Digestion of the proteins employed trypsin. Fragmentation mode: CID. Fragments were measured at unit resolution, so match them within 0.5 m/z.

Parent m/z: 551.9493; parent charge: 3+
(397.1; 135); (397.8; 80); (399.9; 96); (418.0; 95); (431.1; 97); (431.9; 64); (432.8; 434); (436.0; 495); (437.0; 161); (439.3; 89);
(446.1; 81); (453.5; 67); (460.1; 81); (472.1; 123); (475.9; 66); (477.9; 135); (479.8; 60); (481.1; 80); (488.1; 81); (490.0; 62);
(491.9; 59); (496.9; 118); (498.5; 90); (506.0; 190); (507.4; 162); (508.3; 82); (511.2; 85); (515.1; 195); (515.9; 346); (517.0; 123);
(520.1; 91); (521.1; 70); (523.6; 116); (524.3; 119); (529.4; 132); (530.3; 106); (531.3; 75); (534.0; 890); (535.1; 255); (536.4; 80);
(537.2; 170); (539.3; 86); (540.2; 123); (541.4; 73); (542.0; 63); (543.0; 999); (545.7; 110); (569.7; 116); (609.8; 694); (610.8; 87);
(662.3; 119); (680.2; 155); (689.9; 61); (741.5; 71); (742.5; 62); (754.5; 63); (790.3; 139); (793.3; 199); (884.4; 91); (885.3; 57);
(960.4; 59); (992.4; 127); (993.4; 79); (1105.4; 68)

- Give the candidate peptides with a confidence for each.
  M(+15.99)LGGAYAIAQLLC(+57.02)EK
Match confidence: 99%
Runners-up: nothing close

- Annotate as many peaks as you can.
  436.0 y3, 662.3 y5, 790.3 y6, 431.1 y7++, 446.1 b5, 680.2 b7, 793.3 b8, 397.1 b8++, 432.8 b9++, 992.4 b10, 496.9 b10++, 1105.4 b11, 609.8 b12++, 689.9 b13++, 437.0 y3 13C, 993.4 b10 13C

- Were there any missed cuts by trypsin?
  Count: 0.

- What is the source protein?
  Diaminopropionate ammonia-lyase (ygeX, P66901), residues 78 to 92.